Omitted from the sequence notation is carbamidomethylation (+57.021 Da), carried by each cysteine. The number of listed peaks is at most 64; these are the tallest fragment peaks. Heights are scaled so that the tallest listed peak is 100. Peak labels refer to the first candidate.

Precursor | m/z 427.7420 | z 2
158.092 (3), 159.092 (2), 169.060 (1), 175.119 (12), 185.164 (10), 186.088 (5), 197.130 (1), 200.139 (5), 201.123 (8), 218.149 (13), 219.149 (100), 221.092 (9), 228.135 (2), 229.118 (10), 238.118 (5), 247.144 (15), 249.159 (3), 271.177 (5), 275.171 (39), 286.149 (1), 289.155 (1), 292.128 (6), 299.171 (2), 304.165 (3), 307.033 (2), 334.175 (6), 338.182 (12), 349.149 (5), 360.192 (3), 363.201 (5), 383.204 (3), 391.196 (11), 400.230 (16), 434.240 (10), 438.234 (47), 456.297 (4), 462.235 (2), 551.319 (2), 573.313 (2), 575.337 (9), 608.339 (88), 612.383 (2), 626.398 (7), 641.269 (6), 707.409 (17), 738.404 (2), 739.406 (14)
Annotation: 218.149 y2 +AK | 275.171 y3 +G | 438.234 y4 +Y | 551.319 y5 +I | 608.339 y6 +G | 707.409 y7 +V | 247.144 b2 +FV | 304.165 b3 +G | 200.139 y2-18 | 201.123 y2-17 | 219.149 a2 | 221.092 int(YG) | 292.128 int(YGA) | 334.175 int(GIY) | 391.196 int(GIYG)
Sequences that fit:
#1 FVGIYGAK | 0.99
PTMs: none | Calculated mass: 853.4698 Da | Share of listed intensity explained: 69% | From protein: Aspartate--tRNA(Asp/Asn) ligase (aspS, Q51422) | Location: 343-350 | Organism: Pseudomonas aeruginosa | Neutral mass: 853.469 Da | Order taken from the database: A7-K8

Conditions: Organism(s): Pseudomonas aeruginosa PAO1. Sample conditions: material: cells; medium: M9 minimal medium; time: 16 h (mid-log phase). For digestion, trypsin was used. Instrument = Q Exactive.